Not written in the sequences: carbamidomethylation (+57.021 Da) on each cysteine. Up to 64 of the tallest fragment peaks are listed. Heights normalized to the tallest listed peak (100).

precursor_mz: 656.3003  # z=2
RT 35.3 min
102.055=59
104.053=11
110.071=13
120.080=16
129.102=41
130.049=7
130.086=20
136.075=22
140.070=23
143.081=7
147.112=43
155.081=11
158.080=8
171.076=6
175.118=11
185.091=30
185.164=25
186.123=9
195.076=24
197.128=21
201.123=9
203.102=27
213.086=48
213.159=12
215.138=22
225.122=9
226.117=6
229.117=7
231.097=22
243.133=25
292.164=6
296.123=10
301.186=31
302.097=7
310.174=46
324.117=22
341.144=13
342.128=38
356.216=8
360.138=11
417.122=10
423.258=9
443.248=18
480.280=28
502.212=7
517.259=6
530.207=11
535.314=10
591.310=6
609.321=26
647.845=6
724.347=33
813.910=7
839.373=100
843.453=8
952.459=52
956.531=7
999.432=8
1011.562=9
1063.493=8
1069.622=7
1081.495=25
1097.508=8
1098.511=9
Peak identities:
147.11	y_1 +K
310.17	y_2 +Y
423.26	y_3 +L
480.28	y_4 +G
609.32	y_5 +E
724.35	y_6 +D
839.37	y_7 +D
952.46	y_8 +L
1081.50	y_9 +E
231.10	b_2 +ET
360.14	b_3 +E
129.10	y_1-H2O
130.09	y_1-NH3
292.16	y_2-H2O
591.31	y_5-H2O
1063.49	y_9-H2O
213.09	b_2-H2O
342.13	b_3-H2O
102.06	a_1
203.10	a_2
201.12	int. LD-CO
215.14	int. EL-CO
225.12	int. EL-H2O
229.12	int. LD
243.13	int. EL
302.10	int. DEG
417.12	int. DDEG
136.08	imm(Y)
Call: ETELDDEGLYK (99%)
PTMs: none
Error: -1.3 ppm
Matched intensity: 63%
Bonds covered: 9 of 10
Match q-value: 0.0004
Source protein: Titin-like isoform X3 (LOC116288075, A0A6P8HDK5)
Protein positions: 5293-5303
Observed mass: 1310.586 Da
Order taken from the database: E1-T2

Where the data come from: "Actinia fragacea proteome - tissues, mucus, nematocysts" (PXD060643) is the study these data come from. Sample organism: Actinia fragacea. Conditions of this sample: extract: SDT buffer protein extract, trypsin digest. Protease used: trypsin. Peptides were fragmented with HCD and the spectra were recorded on Q Exactive HF.